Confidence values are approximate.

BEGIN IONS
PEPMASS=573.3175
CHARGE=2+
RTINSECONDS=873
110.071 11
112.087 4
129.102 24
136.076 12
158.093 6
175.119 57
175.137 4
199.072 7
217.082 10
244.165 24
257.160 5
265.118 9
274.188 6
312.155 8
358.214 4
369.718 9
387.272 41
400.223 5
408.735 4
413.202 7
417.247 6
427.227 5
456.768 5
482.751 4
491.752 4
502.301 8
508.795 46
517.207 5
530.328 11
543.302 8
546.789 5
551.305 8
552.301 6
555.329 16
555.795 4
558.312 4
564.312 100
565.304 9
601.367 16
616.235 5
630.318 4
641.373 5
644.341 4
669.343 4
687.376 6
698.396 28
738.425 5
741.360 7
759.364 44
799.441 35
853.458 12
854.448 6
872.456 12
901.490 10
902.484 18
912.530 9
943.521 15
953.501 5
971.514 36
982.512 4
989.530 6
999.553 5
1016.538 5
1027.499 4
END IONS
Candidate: ESLTGRDIVR [99%]
Monoisotopic mass: 1144.6200 Da
Error: +0.4 ppm
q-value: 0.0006
From protein: Multifunctional fusion protein (secD, B2UL50)
Residues: 204-213
Organism: Akkermansia muciniphila
Measured neutral mass: 1144.620 Da
Residues the ladder does not order: G5-R6
Annotation:
ion	m/z
R-NH3 immonium	112.09
y1-NH3	158.09
y1	175.12
b2-H2O	199.07
b2	217.08
y2-NH3	257.16
y2	274.19
b3-H2O	312.16
y6++	358.21
y3	387.27
y7-NH3++	400.22
y7++	408.74
b4-H2O	413.20
y8-NH3++	456.77
y4	502.30
y9++	508.80
p-H2O++	564.31
y5-NH3	641.37
b6	644.34
y6-NH3	698.40
b7-H2O	741.36
b7	759.36
y7-NH3	799.44
b8	872.46
y8-NH3	912.53
a9	943.52
b9-H2O	953.50
b9	971.51
y9-NH3	999.55

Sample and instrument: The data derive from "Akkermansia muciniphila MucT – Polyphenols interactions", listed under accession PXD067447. This sample is of Akkermansia muciniphila ATCC BAA-835 origin. Conditions of this sample: strain: MucT (ATCC BAA-835); material: cells; medium: basal medium; treatment: vehicle control; time: 21 h. Protease: trypsin. Data were collected with HCD fragmentation on Orbitrap Exploris 480.